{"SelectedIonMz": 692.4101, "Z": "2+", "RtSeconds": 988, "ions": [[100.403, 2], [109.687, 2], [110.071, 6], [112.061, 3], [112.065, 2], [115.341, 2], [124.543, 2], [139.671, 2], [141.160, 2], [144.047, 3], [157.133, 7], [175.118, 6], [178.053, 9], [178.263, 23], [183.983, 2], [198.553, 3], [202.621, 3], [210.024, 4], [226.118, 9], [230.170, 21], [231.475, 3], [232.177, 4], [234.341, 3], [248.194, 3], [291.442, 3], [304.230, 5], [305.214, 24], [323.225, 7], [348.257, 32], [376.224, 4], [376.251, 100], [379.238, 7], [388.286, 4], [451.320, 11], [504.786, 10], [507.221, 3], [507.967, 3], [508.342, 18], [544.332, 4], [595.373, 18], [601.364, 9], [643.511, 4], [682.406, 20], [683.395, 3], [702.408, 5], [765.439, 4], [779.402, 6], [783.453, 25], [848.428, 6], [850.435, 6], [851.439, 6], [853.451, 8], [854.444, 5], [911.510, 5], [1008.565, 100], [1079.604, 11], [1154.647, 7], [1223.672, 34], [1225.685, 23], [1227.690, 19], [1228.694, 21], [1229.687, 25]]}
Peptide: (tmtpro)-APQTSSGK(tmtpro) (confident)
Formula: C47[13C]14H104N12[15N]4O19; Theoretical neutral mass: 1382.8015 Da; Matched intensity: 53%; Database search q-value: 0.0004; Protein: CapZ-interacting protein (Rcsd1, Q3UZA1); Species: Mus musculus; Observed mass: 1382.806 Da; Order not shown by the fragments: none
Ions assigned:
451.320,y(1) +K(tmtpro)
508.342,y(2) +G
595.373,y(3) +S
682.406,y(4) +S
783.453,y(5) +T
911.510,y(6) +Q
1008.565,y(7) +P
504.786,y(7)^2+
376.251,b(1) +(tmtpro)-A
601.364,b(3) +PQ
702.408,b(4) +T
765.439,y(5)-H2O
348.257,a(1)
226.118,internal PQ
305.214,cleaved tag

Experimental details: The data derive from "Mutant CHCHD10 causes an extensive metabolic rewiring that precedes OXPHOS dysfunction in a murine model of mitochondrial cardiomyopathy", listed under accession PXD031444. This sample is of Mus musculus origin. Experimental condition: material: heart. Proteolytic enzyme: trypsin. Tandem mass spectra were obtained on Orbitrap Fusion Lumos by means of HCD fragmentation.